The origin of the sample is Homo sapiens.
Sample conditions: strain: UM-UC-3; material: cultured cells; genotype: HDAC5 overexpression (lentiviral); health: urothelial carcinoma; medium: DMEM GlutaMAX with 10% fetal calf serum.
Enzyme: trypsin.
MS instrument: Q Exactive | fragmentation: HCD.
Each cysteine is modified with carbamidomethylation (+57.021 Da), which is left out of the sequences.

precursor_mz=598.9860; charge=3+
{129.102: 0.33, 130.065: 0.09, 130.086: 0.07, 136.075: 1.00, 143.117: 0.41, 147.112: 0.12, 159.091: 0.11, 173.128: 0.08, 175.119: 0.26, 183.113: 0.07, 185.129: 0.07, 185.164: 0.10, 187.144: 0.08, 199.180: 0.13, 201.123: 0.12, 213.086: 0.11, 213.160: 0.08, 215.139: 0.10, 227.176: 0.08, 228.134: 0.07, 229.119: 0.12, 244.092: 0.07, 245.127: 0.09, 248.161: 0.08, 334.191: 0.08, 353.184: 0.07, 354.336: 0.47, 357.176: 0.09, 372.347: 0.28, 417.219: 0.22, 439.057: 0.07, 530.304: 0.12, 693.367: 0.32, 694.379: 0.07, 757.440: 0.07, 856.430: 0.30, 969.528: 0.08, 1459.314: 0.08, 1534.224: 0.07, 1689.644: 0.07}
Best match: LNEVEQLLYYLQNR, confident
Modifications: none
Precursor mass error: +2.8 ppm
Share of listed intensity explained: 38%
Backbone bonds with an ion: 7 of 13
Protein: Kinesin-associated protein 3 (KIFAP3, Q92845)
Residues: 86-99
Protein's organism: Homo sapiens
Neutral mass: 1793.936 Da
Stretches of unproven order: L1-N2, V4-L8, Q12-N13
Peaks accounted for:
{129.102: 0.33 "unassigned", 130.065: 0.09 "unassigned", 130.086: 0.07 "unassigned", 136.075: 1.00 "imm(Y)", 143.117: 0.41 "unassigned", 147.112: 0.12 "unassigned", 159.091: 0.11 "unassigned", 173.128: 0.08 "unassigned", 175.119: 0.26 "y1+", 183.113: 0.07 "unassigned", 185.129: 0.07 "unassigned", 185.164: 0.10 "unassigned", 187.144: 0.08 "unassigned", 199.180: 0.13 "unassigned", 201.123: 0.12 "unassigned", 213.086: 0.11 "unassigned", 213.160: 0.08 "unassigned", 215.139: 0.10 "unassigned", 227.176: 0.08 "unassigned", 228.134: 0.07 "b2+", 229.119: 0.12 "unassigned", 244.092: 0.07 "unassigned", 245.127: 0.09 "unassigned", 248.161: 0.08 "unassigned", 334.191: 0.08 "unassigned", 353.184: 0.07 "unassigned", 354.336: 0.47 "unassigned", 357.176: 0.09 "b3+", 372.347: 0.28 "unassigned", 417.219: 0.22 "y3+", 439.057: 0.07 "unassigned", 530.304: 0.12 "y4+", 693.367: 0.32 "y5+", 694.379: 0.07 "unassigned", 757.440: 0.07 "unassigned", 856.430: 0.30 "y6+", 969.528: 0.08 "unassigned", 1459.314: 0.08 "unassigned", 1534.224: 0.07 "unassigned", 1689.644: 0.07 "unassigned"}